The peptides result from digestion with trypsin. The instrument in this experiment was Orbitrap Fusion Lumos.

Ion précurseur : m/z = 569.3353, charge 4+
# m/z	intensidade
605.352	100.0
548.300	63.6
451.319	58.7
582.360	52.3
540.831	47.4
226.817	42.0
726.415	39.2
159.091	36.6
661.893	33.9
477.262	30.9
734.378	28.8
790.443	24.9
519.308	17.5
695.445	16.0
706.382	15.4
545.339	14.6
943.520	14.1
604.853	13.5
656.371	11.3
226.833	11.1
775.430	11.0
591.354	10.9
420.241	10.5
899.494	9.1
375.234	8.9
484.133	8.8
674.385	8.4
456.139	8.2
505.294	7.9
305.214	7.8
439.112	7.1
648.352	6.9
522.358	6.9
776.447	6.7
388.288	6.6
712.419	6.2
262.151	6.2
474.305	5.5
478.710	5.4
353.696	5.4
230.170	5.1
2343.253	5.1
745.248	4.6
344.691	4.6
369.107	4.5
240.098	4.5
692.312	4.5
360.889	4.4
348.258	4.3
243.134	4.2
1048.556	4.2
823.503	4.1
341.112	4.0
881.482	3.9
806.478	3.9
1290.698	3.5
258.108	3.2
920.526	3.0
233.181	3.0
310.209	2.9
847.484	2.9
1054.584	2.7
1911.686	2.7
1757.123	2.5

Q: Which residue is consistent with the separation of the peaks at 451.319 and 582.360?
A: Observed difference: 131.041. Matching residue: methionine (M). Residue mass: 131.040.

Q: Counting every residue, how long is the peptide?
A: Number of residues: 11.

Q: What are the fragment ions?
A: b_5²⁺ at 605.352; y_1 at 451.319; y_2 at 582.360; b_4²⁺ at 540.831; b_7²⁺ at 726.415; b_6²⁺ at 661.893; b_8²⁺ at 790.443; b_2 at 519.308; y_3 at 695.445; b_1 at 420.241; intact tag at 305.214; b_3 at 648.352; int EQ-H2O at 240.098; int EL at 243.134; y_4 at 823.503; y_4-NH3 at 806.478; int EQ at 258.108

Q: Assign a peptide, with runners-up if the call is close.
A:
1) [+304.2071]-DVEK[+304.2071]ELEQLMK[+304.2071] - high

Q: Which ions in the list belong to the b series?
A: b1, b2, b3, b4, b5, b6, b7 and b8.

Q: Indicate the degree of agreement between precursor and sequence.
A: We calculate m/z 569.3353, so the error is -0.1 ppm.

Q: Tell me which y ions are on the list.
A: y1, y2, y3 and y4.

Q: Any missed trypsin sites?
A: missed=1; after K4.